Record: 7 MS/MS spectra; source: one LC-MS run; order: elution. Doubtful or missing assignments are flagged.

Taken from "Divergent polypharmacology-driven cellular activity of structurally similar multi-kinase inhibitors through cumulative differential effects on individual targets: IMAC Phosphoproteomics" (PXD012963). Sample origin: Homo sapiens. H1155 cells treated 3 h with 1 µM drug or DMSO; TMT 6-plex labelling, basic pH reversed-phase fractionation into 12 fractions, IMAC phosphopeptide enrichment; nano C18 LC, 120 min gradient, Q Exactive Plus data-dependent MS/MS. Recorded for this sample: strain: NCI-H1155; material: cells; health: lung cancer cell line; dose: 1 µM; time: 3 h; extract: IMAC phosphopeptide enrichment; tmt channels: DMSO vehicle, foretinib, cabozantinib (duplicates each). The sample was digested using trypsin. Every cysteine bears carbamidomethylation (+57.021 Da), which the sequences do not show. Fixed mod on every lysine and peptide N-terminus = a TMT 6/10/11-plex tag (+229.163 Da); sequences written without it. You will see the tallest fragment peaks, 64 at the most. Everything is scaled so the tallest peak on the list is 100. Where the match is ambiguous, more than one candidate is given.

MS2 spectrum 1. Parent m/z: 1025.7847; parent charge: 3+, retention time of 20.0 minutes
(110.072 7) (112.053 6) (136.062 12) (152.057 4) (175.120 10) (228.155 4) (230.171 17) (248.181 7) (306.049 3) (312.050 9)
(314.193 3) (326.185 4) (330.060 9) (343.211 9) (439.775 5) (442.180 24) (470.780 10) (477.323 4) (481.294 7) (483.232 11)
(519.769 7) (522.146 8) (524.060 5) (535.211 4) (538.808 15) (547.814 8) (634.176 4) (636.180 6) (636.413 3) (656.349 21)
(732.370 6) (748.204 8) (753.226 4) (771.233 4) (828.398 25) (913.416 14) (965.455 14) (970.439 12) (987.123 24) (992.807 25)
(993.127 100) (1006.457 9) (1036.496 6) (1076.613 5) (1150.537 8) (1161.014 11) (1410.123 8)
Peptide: LHRIET(ph)DEEESCDNAHGDANQPAR selected as M+2 - 98%
Ion assignments:
ion	m/z
imm H	110.072
y1+	175.120
cleaved tag	230.171
y3-NH3+	326.185
y3+	343.211
b5++	439.775
b6-H3PO4++	481.294
y9++	483.232
b7-H3PO4++	538.808
b3+	636.413
y6+	656.349
b10-H3PO4++	732.370
y8+	828.398
b13-H3PO4++	913.416
y9+	965.455
b14-H3PO4++	970.439
y10+	1036.496
b7-H3PO4+	1076.613
y11+	1150.537

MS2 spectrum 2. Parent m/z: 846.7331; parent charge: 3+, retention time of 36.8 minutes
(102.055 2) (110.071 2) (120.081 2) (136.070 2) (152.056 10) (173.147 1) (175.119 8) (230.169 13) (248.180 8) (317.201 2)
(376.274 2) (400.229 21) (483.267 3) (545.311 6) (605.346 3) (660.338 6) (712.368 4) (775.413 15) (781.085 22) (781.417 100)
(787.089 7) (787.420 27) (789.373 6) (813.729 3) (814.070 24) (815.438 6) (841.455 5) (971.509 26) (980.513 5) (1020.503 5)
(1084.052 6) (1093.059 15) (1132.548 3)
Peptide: SIDDEITEAKS(ph)GTAT(ph)PQR selected as M+1 - 85%; alternatively SIDDEIT(ph)EAKSGTAT(ph)PQR selected as M+1 - 5%
Ion assignments, taking the likeliest candidate:
ion	m/z
imm E	102.055
y1+	175.119
cleaved tag	230.169
b1+	317.201
y3+	400.229
y4-H3PO4+	483.267
b3+	545.311
b4+	660.338
y7-H3PO4+	712.368
b5+	789.373
b11-H3PO4++	815.438
b15-H3PO4++	1020.503
b8+	1132.548

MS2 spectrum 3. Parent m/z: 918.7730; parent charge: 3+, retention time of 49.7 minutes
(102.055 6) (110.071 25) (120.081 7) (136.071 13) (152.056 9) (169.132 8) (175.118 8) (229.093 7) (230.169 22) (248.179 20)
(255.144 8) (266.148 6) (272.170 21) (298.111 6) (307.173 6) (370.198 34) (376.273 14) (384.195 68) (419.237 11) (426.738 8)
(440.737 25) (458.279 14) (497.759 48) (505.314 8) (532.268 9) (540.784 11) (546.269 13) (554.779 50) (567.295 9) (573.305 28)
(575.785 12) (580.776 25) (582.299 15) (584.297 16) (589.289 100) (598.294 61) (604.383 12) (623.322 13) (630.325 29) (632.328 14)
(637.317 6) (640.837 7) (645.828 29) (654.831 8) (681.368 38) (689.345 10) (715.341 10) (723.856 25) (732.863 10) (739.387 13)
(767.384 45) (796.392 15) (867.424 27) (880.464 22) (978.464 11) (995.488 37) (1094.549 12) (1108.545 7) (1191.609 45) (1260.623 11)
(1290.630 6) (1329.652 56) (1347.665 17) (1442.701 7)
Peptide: LDDGHLNNSLSS(ph)PVQADVYFPR selected as M+1 - 75%; alternatively LDDGHLNNSLS(ph)SPVQADVYFPR selected as M+1 - 20%
Ion assignments, taking the likeliest candidate:
ion	m/z
imm H	110.071
imm F	120.081
y1+	175.118
int(NN)	229.093
cleaved tag	230.169
y2-NH3+	255.144
y2+	272.170
b5++	384.195
y3+	419.237
b6++	440.737
b2+	458.279
b7++	497.759
b8-NH3++	546.269
b8++	554.779
b3+	573.305
y4+	582.299
b9-H2O++	589.289
b9++	598.294
b4+	630.325
b10-H2O++	645.828
b10++	654.831
y5+	681.368
b11-H2O++	689.345
b12-H3PO4++	732.863
a5+	739.387
b5+	767.384
y6+	796.392
y7+	867.424
b6+	880.464
y8-NH3+	978.464
y8+	995.488
y9+	1094.549
b8+	1108.545
y10+	1191.609
y11-H3PO4+	1260.623
y12-H3PO4+	1347.665

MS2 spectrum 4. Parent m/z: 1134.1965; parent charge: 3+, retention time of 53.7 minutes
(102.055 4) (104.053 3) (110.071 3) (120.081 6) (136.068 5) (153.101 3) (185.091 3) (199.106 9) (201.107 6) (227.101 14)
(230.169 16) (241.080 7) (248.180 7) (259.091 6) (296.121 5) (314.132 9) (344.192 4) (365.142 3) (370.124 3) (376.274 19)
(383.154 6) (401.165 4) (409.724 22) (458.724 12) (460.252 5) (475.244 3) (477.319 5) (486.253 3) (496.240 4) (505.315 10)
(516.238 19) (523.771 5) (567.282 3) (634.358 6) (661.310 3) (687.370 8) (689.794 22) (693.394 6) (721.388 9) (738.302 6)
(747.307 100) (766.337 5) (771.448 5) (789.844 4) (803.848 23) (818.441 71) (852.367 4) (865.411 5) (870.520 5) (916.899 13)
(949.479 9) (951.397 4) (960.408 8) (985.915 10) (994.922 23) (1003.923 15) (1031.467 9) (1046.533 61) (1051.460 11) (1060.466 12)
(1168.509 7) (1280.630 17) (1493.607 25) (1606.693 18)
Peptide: RWDNDDMTDDIPESSLFSPMPSEEK selected as M+1 - 99%
Ion assignments:
ion	m/z
imm E	102.055
imm M	104.053
imm F	120.081
int(SP)	185.091
int(PE-CO)	199.106
int(PE)	227.101
cleaved tag	230.169
int(EE-H2O)	241.080
int(EE)	259.091
int(PES-H2O)	296.121
int(PES)	314.132
b3++	344.192
y1+	376.274
int(PESS)	401.165
y5++	409.724
b5++	458.724
y6++	475.244
y2+	505.315
b6++	516.238
y7++	523.771
y8++	567.282
y3+	634.358
int(PESSLF)	661.310
b3+	687.370
b9++	689.794
y4+	721.388
b10-H2O++	738.302
b10++	747.307
b11++	803.848
y5+	818.441
b12++	852.367
b13++	916.899
y6+	949.479
b14++	960.408
b15-H2O++	994.922
b15++	1003.923
b6+	1031.467
y7+	1046.533
b16-H2O++	1051.460
b16++	1060.466
b18-H2O++	1168.509
y9+	1280.630
b10+	1493.607
b11+	1606.693

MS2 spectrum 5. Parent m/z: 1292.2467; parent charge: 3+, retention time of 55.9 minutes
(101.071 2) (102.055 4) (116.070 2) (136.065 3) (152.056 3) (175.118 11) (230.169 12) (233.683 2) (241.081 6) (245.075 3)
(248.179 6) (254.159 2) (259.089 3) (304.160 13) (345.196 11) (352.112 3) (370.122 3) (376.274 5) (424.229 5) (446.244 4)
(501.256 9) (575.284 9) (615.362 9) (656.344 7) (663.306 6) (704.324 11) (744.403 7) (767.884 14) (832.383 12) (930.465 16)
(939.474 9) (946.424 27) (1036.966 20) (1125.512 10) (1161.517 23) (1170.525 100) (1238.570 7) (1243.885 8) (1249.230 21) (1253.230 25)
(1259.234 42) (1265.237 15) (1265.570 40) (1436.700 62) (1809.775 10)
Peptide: DTEEQNPETVNWEDRPST(ph)PTILGYEVMEER selected as M+1 - 80%; alternatively DTEEQNPETVNWEDRPS(ph)TPTILGYEVMEER selected as M+1 - 5%; alternatively something else - 15%
Ion assignments, taking the likeliest candidate:
ion	m/z
imm Q	101.071
imm E	102.055
y1+	175.118
cleaved tag	230.169
int(EE-H2O)	241.081
int(ED)	245.075
int(RP)	254.159
int(EE)	259.089
y2+	304.160
b1+	345.196
b2+	446.244
b3+	575.284
y5+	663.306
b4+	704.324
b5+	832.383
y16-H3PO4++	930.465
b6+	946.424
b15++	1036.966
y9+	1125.512
b18-H3PO4++	1170.525
y12+	1436.700

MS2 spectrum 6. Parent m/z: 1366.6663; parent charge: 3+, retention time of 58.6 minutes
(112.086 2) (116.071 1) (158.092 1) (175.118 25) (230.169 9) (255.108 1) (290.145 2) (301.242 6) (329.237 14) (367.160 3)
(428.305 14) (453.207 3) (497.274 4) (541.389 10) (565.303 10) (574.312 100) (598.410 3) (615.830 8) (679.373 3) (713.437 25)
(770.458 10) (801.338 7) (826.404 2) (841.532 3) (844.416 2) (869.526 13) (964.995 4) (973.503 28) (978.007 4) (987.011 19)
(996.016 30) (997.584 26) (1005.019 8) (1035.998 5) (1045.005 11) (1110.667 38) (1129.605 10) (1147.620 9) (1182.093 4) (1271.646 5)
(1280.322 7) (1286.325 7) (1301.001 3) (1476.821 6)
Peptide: VVLGDGVQLPPGDYSTT(ph)PGGTLFSTT(ph)PGGTRIIYDR selected as M+1 - 60%; alternatively VVLGDGVQLPPGDYS(ph)TTPGGTLFSTT(ph)PGGTRIIYDR selected as M+1 - 15%; alternatively something else - 25%
Ion assignments, taking the likeliest candidate:
ion	m/z
imm R-NH3	112.086
y1-NH3+	158.092
y1+	175.118
cleaved tag	230.169
y2+	290.145
a1+	301.242
b1+	329.237
int(PPGD)	367.160
b2+	428.305
y3+	453.207
y8++	497.274
b3+	541.389
y10-H2O++	565.303
y10++	574.312
b4+	598.410
y11-H3PO4++	615.830
y5+	679.373
b5+	713.437
b6+	770.458
a7+	841.532
b7+	869.526
y19-H3PO4++	996.016
b8+	997.584
y19-H2O++	1035.998
y19++	1045.005
b9+	1110.667
y10-H2O+	1129.605
y10+	1147.620
b13+	1476.821

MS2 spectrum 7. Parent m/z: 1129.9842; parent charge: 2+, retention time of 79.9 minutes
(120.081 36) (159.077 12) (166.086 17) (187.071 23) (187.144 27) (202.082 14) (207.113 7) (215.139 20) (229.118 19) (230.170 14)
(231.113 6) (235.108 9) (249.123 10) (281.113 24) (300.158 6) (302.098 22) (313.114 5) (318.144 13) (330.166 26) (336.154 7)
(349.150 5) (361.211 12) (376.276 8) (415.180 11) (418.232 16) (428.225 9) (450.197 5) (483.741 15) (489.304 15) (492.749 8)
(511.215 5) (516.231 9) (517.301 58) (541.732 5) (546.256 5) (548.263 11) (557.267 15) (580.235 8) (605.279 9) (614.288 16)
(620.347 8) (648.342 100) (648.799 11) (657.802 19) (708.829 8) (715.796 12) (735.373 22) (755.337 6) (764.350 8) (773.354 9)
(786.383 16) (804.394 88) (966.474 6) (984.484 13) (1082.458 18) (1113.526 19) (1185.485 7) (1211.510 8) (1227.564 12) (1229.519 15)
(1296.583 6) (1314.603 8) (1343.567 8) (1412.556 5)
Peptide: MGVMSS(ph)PTENSFTLDADF selected as M+1 - 98%
Ion assignments:
ion	m/z
imm F	120.081
int(DA-CO)	159.077
y1+	166.086
int(DA)	187.071
int(TL-CO)	187.144
int(NS)	202.082
int(SF-CO)	207.113
int(TL)	215.139
int(LD)	229.118
cleaved tag	230.170
int(FT-H2O)	231.113
int(SF)	235.108
int(FT)	249.123
y2+	281.113
int(LDA)	300.158
int(DAD)	302.098
int(SFT-H2O)	318.144
int(TLD)	330.166
int(SFT)	336.154
int(NSF)	349.150
b1+	361.211
int(LDAD)	415.180
b2+	418.232
int(NSFT)	450.197
a3+	489.304
b3+	517.301
a4+	620.347
b4+	648.342
b5+	735.373
b6-H3PO4+	804.394
b8-H2O+	1082.458
b9-H2O+	1211.510
b9+	1229.519
b10+	1343.567